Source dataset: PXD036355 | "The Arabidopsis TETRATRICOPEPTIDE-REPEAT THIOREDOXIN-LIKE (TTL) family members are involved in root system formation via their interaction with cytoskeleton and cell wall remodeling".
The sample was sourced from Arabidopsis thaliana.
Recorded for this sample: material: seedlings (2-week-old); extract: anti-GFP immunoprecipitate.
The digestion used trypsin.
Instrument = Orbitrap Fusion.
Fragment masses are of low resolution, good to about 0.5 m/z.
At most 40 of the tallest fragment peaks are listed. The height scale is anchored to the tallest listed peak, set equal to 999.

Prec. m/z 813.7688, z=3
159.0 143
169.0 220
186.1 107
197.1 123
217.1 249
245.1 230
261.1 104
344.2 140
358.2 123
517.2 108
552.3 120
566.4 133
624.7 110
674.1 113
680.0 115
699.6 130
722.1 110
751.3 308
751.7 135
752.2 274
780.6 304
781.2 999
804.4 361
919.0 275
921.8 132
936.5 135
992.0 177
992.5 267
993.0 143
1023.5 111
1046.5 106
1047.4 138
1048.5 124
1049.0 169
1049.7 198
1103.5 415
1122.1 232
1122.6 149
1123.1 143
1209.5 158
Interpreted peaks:
mz,ion
751.3,y7
936.5,y9 +GK
1023.5,y10 +S
1209.5,y12 +DA
919.0,y17^2+
992.0,y18^2+ +F
1049.0,y19^2+ +L
1122.1,y20^2+ +F
197.1,b2 +VP
344.2,b3 +F
804.4,b7
781.2,b14^2+
186.1,y2-H2O
169.0,a2
Leading candidate: VPFLFTVK[Carbamidomethyl]QLDASGKPDSFTGK
Probability: 35%
Other contenders: none in contention
Measured neutral mass: 2438.285 Da